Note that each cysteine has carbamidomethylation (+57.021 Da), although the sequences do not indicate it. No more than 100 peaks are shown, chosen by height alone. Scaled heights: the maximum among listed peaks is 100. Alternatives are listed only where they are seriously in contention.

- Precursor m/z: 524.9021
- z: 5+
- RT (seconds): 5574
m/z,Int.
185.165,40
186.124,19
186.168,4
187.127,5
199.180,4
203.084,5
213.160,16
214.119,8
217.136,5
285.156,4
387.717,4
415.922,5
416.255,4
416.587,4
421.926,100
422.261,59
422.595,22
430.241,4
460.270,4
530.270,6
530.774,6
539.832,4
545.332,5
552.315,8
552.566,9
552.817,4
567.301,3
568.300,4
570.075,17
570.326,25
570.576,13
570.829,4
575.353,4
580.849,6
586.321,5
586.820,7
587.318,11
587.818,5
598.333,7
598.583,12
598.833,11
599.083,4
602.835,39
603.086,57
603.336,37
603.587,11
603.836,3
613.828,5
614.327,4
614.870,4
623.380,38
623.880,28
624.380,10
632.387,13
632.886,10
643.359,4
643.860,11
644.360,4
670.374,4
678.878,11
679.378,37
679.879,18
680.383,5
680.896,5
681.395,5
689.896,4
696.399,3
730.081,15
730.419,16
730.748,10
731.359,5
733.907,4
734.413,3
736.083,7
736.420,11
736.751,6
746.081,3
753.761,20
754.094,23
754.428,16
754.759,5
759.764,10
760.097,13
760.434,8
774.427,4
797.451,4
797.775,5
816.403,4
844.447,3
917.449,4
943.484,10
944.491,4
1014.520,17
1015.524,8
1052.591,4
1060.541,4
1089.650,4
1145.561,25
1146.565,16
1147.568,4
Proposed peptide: VIMATNRIETLDPALIRPGRIDR (90%)
Modifications: none | Elemental formula: C113H198N36O33S | Explained intensity: 36% | Protein's organism: Homo sapiens
Interpreted peaks: a2 (185.165), a2 iso1 (186.168), b2 (213.160), y11³⁺ (421.926), y11³⁺ iso1 (422.261), y11³⁺ iso2 (422.595), y12³⁺ (460.270), y9-NH3²⁺ (539.832), y10-NH3²⁺ (575.353), y11-H2O²⁺ (623.380), y11-H2O²⁺ iso1 (623.880), y11-H2O²⁺ iso2 (624.380), y11²⁺ (632.387), y11²⁺ iso1 (632.886), y12-H2O²⁺ (680.896), y12-H2O²⁺ iso1 (681.395), y12²⁺ (689.896), y19³⁺ (736.083), y19³⁺ iso1 (736.420), y19³⁺ iso2 (736.751), y20³⁺ (759.764), y20³⁺ iso1 (760.097), y20³⁺ iso2 (760.434)

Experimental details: Sample organism: Homo sapiens. The sample: run type: fraction series; material: cell lysate tryptic digest; method: 2D SCX-RP UHPLC-MS/MS, long gradients; fraction: SCX 500 mM salt step. Cleavage enzyme: trypsin. The method of fragmentation was HCD.